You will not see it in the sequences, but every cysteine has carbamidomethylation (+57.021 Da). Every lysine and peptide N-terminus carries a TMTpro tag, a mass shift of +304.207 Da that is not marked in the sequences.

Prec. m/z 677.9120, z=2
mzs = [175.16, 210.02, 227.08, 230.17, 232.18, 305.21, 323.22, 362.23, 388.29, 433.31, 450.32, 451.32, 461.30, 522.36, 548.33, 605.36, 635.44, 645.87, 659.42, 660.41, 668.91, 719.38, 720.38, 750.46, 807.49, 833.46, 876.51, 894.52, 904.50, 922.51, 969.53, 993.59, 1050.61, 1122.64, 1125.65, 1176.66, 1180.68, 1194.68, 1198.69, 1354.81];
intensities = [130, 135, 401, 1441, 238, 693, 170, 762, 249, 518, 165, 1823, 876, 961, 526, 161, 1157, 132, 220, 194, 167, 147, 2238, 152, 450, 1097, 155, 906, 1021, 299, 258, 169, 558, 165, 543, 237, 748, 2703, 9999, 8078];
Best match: GVSGDLAK
Chance of being right: 0.99
Next best: none close
Modifications: only the fixed ones
Share of listed intensity explained: 53%
Backbone bonds with an ion: 7 of 7
Order taken from the database: none
Annotation:
- 305.21: tag ion
- 362.23: b1
- 433.31: a2
- 451.32: y1
- 461.30: b2
- 522.36: y2
- 548.33: b3
- 605.36: b4
- 635.44: y3
- 668.91: p-H2O^2
- 720.38: b5
- 750.46: y4
- 807.49: y5
- 833.46: b6
- 876.51: y6-H2O
- 894.52: y6
- 904.50: b7
- 993.59: y7
- 1354.81: p

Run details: Proteins were cut into peptides with trypsin. Instrument = Orbitrap Exploris 480. Fragment peaks have been charge-reduced to 1+ wherever their charge could be determined.